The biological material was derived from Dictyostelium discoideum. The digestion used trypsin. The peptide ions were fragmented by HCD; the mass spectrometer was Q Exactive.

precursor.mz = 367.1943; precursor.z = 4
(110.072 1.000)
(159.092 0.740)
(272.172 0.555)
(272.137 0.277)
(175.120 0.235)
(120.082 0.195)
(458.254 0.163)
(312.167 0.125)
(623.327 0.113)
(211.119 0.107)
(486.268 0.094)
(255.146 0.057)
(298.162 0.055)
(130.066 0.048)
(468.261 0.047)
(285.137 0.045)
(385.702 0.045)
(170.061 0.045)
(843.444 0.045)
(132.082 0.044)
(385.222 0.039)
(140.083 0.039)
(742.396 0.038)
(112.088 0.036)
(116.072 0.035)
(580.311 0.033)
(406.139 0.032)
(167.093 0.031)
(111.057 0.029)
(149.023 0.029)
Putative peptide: RDLTHFTHWPR
Match confidence: 99%
Alternatives: none close
Calculated monoisotopic mass: 1464.7375 Da
Error: +7.2 ppm
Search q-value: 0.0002
Organism: Dictyostelium discoideum
Residues the ladder does not order: R1-D2
Fragment annotation: 175.120 (y1); 272.172 (y2); 458.254 (y3); 298.162 (y4(2+)); 272.137 (b2); 385.222 (b3); 486.268 (b4); 623.327 (b5); 312.167 (b5(2+)); 385.702 (b6(2+)); 255.146 (y2-17); 468.261 (b4-18); 285.137 (int(HF)); 110.072 (immonium H); 112.088 (immonium R-17); 120.082 (immonium F); 159.092 (immonium W)